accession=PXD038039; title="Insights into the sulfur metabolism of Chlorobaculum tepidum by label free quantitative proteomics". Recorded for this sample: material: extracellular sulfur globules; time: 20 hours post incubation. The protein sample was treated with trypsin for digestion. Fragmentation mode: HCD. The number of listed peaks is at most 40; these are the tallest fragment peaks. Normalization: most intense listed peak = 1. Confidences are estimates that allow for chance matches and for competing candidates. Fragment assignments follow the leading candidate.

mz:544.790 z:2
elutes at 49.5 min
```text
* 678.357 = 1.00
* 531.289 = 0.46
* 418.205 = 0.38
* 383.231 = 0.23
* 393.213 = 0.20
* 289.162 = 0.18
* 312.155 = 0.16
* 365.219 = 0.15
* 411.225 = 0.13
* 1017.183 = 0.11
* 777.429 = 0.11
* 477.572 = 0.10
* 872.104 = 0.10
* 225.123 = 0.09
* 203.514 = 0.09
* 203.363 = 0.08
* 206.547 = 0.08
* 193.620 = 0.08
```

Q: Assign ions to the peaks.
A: y(2) 289.162, y(3) 418.205, y(4) 531.289, y(5) 678.357, y(6) 777.429, b(2) 225.123, b(3) 312.155, b(4) 411.225, b(4)-H2O 393.213, a(4) 383.231

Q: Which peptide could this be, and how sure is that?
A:
1) (pyro)-QLSVFLENR, 99%

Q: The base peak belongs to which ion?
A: Assignment for m/z 678.357: y(5), i.e. the last 5 residues (FLENR), charge 1+.